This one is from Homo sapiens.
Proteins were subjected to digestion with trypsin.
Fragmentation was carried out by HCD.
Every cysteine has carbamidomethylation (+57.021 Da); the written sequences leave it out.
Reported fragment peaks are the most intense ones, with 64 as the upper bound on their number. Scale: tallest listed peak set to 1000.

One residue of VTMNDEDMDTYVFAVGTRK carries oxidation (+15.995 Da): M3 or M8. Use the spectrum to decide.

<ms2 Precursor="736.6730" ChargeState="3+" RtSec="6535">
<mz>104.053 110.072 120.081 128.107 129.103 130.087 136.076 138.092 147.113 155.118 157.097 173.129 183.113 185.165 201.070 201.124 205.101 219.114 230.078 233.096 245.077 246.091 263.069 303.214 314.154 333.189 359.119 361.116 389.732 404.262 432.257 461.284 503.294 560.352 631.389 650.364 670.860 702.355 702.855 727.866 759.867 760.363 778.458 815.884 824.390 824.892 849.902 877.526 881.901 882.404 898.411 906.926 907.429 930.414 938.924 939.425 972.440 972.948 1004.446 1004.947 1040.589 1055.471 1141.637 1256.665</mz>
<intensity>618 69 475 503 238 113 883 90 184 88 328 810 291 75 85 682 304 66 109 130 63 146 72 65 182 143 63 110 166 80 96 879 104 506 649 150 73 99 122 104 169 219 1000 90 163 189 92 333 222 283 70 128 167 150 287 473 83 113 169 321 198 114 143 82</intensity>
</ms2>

The fragment evidence, y13++ at 759.867, y15++ at 881.901 and y16++ at 938.924, agrees with M8 but not with M3. The site of modification is M8; the peptide is VTMNDEDM(ox)DTYVFAVGTRK.

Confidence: 99%
Peak identities: {"104.05": "immonium M", "120.08": "immonium F", "129.10": "y1-H2O+", "130.09": "y1-NH3+", "136.08": "immonium Y", "147.11": "y1+", "157.10": "internal-VG", "173.13": "a2+", "183.11": "b2-H2O+", "201.12": "b2+", "205.10": "internal-TM-CO", "219.11": "internal-FA", "230.08": "internal-ND", "233.10": "internal-TM", "245.08": "internal-DE", "246.09": "internal-MN", "263.07": "internal-DM(ox)", "303.21": "y2+", "314.15": "b3-H2O+", "359.12": "internal-NDE", "361.12": "internal-MND", "389.73": "y7++", "404.26": "y3+", "461.28": "y4+", "560.35": "y5+", "631.39": "y6+", "702.36": "y12++", "702.86": "y12++ iso1", "727.87": "y13-CH4SO++", "759.87": "y13++", "760.36": "y13++ iso1", "778.46": "y7+", "824.39": "y14++", "824.89": "y14++ iso1", "849.90": "y15-CH4SO++", "877.53": "y8+", "881.90": "y15++", "882.40": "y15++ iso1", "906.93": "y16-CH4SO++", "907.43": "y16-CH4SO++ iso1", "930.41": "y16-NH3++", "938.92": "y16++", "939.43": "y16++ iso1", "972.44": "y17-CH4SO++", "972.95": "y17-CH4SO++ iso1", "1004.45": "y17++", "1004.95": "y17++ iso1", "1040.59": "y9+", "1141.64": "y10+", "1256.67": "y11+"}